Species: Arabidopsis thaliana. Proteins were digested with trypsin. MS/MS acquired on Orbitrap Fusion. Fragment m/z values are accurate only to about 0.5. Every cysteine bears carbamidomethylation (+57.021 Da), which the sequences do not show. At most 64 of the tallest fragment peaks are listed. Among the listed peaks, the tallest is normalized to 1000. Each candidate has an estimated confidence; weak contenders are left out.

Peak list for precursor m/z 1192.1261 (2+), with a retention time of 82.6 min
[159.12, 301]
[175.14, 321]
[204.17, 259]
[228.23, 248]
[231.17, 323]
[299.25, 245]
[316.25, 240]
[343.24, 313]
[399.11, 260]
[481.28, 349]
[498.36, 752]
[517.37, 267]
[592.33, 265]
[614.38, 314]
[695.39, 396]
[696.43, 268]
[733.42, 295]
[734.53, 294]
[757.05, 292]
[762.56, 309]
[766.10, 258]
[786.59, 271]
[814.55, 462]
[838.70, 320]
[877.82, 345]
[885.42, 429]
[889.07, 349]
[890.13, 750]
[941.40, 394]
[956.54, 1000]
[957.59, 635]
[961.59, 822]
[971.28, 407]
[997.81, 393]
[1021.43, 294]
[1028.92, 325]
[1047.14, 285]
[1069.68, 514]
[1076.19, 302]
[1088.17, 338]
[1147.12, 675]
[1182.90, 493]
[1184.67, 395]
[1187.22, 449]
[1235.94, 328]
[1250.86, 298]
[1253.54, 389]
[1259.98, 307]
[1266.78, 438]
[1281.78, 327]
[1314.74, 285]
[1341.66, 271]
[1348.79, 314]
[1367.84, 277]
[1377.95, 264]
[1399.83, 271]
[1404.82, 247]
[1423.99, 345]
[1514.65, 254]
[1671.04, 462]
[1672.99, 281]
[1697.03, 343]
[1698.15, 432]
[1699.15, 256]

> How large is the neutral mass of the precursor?
Mass (neutral) 2382.238 Da, computed as (m/z − 1.00728) × 2.

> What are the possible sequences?
ALNTVDVGGESSALIAAGGSDPILR 99%

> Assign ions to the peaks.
{"y10 or b10": 956.54, "y4": 498.36, "y11": 1069.68, "y8": 814.55, "y18": 1671.04, "y9 or y19^2": 885.42, "b7-18": 695.39, "b5-18": 481.28, "y1": 175.14, "b6": 614.38, "b14": 1314.74, "a15": 1399.83, "y12^2": 592.33, "b3": 299.25}

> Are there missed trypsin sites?
Missed cleavages: none.

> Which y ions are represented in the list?
y1, y4, y8, y11, y12 and y18.